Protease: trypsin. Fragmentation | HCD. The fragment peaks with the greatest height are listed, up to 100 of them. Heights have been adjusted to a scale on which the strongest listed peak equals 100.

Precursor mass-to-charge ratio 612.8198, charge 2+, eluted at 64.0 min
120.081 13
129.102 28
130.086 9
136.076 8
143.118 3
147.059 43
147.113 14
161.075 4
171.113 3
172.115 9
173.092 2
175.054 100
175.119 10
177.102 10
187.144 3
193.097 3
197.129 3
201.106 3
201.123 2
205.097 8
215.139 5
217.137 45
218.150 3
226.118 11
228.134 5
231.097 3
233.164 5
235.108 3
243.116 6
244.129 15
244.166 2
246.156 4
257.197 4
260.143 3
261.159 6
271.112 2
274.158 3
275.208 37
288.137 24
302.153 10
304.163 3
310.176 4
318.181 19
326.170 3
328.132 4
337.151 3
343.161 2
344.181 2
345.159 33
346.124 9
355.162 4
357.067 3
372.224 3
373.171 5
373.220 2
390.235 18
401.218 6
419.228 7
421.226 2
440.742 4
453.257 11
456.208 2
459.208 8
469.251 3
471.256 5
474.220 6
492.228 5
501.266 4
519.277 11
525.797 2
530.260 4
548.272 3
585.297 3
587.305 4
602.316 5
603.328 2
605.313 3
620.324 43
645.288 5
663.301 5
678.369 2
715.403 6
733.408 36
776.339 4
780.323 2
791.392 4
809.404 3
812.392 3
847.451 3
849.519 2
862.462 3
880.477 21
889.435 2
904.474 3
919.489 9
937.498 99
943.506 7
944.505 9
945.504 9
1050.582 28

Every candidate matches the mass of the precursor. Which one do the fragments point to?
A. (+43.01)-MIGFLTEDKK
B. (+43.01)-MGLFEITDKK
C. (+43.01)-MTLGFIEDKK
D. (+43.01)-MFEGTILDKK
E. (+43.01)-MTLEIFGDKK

Option A: (+43.01)-MIGFLTEDKK. Matched ions (b and y): 17 for A, 11 for B, 7 for C, 6 for D and 6 for E.

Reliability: 0.99
Labelled peaks: Imm-F = 120.081, y1-18 = 129.102, y1-17 = 130.086, internal-IG-28 = 143.118, a1 = 147.059, y1 = 147.113, internal-IG = 171.113, b1 = 175.054, internal-GF-28 = 177.102, internal-LT-28 = 187.144, internal-LT-18 = 197.129, internal-GF = 205.097, internal-LT = 215.139, internal-TE = 231.097, internal-FL-28 = 233.164, internal-DK = 244.129, y2-18 = 257.197, a2 = 260.143, internal-FL = 261.159, y2 = 275.208, b2 = 288.137, y5-17^2 = 302.153, internal-IGF = 318.181, internal-LTE-18 = 326.170, internal-LTE = 344.181, b3 = 345.159, internal-TED = 346.124, internal-EDK-18 = 355.162, y3-18 = 372.224, internal-EDK = 373.171, y3 = 390.235, internal-GFLT = 419.228, y7^2 = 440.742, internal-LTED = 459.208, y8^2 = 469.251, b4-18 = 474.220, b4 = 492.228, y4-18 = 501.266, y4 = 519.277, y9^2 = 525.797, b5-18 = 587.305, y5-18 = 602.316, b5 = 605.313, y5 = 620.324, y6-18 = 715.403, y6 = 733.408, y7-18 = 862.462, y7 = 880.477, y8-18 = 919.489, y8 = 937.498, y9 = 1050.582